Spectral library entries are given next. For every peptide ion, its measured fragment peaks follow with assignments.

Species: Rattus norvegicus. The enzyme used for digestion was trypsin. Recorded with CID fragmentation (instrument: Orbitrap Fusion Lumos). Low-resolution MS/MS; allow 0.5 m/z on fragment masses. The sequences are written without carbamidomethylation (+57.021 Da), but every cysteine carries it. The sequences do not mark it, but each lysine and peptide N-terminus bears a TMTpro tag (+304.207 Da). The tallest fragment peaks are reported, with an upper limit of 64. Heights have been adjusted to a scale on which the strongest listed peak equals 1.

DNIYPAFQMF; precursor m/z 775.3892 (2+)
297.2=0.04 <y2>
407.2=0.03 <y3-H2O>
425.2=0.06 <y3>
444.3=0.13
445.3=0.02
451.3=0.03
489.9=0.03
547.3=0.02
548.5=0.13
549.4=0.04
550.7=0.02
563.5=0.12
565.3=0.02
572.3=0.04 <y4>
575.4=0.04
627.5=0.23
647.4=0.15 <b3>
648.3=0.02 <b3 13C>
684.1=0.03
690.5=0.02
693.0=0.81
694.2=0.03
712.9=0.03
718.5=0.02
719.7=0.02
721.3=0.02
723.4=0.03 <y6-NH3>
735.8=0.02
736.7=0.04
739.4=0.02
740.4=0.67 <y6>
741.4=0.24 <y6 13C>
742.9=0.24
744.3=0.02
747.1=0.05
748.3=0.02
751.8=0.02
752.8=0.03
753.8=0.03
754.9=0.02
757.5=0.08
758.5=0.06
759.4=0.03
763.2=0.04
764.0=0.11
766.7=0.06
783.4=0.02
809.5=0.03
810.5=1.00 <b4>
811.4=0.16 <b4 13C>
840.0=0.08
875.3=0.02
880.1=0.04
889.5=0.19 <b5-H2O>
903.4=0.11 <y7>
904.5=0.04 <y7 13C>
926.3=0.02
978.5=0.11 <b6>
979.7=0.04 <b6 13C>
984.1=0.03
1125.6=0.15 <b7>
1126.6=0.04 <b7 13C>
1253.7=0.13 <b8>
1254.7=0.05 <b8 13C>
Assignment confidence: 99%